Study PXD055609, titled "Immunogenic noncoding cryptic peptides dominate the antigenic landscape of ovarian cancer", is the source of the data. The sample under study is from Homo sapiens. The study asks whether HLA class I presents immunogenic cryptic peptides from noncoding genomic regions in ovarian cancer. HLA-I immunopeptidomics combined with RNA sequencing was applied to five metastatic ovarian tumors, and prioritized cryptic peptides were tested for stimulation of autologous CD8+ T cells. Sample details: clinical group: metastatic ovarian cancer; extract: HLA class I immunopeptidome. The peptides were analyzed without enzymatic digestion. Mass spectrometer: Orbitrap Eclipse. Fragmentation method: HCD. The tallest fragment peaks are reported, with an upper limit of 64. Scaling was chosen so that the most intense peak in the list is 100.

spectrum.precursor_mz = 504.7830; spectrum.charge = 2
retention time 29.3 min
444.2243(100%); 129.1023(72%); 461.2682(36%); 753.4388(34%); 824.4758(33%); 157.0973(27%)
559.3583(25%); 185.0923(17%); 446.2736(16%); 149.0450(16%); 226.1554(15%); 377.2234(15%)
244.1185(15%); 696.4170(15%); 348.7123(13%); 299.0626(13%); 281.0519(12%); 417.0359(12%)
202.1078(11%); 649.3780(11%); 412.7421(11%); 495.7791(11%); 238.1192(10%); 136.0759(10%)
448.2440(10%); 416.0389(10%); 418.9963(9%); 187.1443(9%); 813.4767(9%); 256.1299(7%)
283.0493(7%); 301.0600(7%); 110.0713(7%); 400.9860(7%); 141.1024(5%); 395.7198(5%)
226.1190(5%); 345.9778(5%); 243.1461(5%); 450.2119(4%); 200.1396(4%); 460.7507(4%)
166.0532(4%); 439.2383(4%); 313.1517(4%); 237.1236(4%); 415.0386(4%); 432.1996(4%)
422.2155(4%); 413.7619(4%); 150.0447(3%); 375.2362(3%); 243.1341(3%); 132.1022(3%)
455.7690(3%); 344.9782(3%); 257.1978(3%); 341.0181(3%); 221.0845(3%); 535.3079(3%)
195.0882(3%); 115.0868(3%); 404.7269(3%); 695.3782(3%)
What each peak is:
132.1022 y1
375.2362 y3
446.2736 y4
559.3583 y5
696.4170 y6
348.7123 y6 2+
753.4388 y7
377.2234 y7 2+
824.4758 y8
412.7421 y8 2+
461.2682 y9 2+
185.0923 b2
256.1299 b3
313.1517 b4
450.2119 b5
395.7198 b8 2+
439.2383 b9 2+
238.1192 b3-H2O
432.1996 b5-H2O
157.0973 a2
422.2155 a5
495.7791 precursor-H2O 2+
195.0882 GH internal
226.1190 PAG internal
110.0713 immonium H
Best hit: SPAGHLARSL, confident, 99%
Formula: C43H73N15O13; Theoretical neutral mass: 1007.5512 Da; Matched intensity: 42%; Cleavages seen: 9 of 9; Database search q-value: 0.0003; Protein match: Polycystin-1 (PKD1, P98161); Taxon: Homo sapiens; Precursor neutral mass: 1007.551 Da; Order taken from the database: none